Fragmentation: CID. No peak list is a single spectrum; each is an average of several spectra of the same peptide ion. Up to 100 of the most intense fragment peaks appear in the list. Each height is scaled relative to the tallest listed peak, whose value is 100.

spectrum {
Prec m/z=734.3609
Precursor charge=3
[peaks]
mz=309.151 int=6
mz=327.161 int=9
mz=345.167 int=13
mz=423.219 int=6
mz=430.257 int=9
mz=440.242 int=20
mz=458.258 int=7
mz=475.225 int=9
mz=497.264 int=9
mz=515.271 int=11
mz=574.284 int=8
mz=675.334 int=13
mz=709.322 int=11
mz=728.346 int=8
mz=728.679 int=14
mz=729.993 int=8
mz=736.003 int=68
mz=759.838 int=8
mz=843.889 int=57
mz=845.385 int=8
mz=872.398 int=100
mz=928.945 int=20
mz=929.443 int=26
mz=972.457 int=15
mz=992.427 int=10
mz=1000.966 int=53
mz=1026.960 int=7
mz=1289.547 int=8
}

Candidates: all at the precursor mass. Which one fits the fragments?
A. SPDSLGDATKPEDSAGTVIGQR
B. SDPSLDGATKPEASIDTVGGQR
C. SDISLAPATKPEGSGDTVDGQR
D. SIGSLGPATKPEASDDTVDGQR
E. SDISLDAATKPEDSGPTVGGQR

D (SIGSLGPATKPEASDDTVDGQR).

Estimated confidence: 99%
Fragment ions:
475.23 → y4
574.28 → y5
675.33 → y6
992.43 → y9
1289.55 → y12
709.32 → y13^2+
759.84 → y14^2+
843.89 → y16^2+
872.40 → y17^2+
928.95 → y18^2+
972.46 → y19^2+
1000.97 → y20^2+
345.17 → b4
458.26 → b5
515.27 → b6
327.16 → b4-18
440.24 → b5-18
497.26 → b6-18
430.26 → a5
728.35 → precursor-18^3+
728.68 → precursor-17^3+
929.44 → y18^2+ 13C